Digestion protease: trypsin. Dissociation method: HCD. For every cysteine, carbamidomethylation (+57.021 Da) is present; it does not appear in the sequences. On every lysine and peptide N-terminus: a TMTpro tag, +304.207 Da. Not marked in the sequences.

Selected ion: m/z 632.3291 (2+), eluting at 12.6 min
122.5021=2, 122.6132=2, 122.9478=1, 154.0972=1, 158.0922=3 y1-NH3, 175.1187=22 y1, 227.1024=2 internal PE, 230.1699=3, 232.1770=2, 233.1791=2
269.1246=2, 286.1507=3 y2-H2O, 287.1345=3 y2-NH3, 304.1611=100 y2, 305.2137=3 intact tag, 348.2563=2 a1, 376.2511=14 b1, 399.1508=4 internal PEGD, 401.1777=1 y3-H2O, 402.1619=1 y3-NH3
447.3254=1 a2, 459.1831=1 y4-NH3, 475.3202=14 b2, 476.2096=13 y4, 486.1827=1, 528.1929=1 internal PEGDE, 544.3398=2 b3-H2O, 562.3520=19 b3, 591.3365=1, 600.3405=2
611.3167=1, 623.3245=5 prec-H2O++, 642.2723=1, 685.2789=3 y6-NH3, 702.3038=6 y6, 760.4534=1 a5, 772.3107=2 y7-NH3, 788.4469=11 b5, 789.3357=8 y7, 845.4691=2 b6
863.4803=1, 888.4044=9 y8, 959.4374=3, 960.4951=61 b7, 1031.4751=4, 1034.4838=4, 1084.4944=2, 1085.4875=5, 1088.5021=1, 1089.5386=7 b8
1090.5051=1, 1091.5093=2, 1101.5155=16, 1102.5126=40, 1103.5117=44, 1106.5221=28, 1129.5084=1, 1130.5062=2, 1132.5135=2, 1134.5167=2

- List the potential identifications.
  AVSPEGDER, probability 99%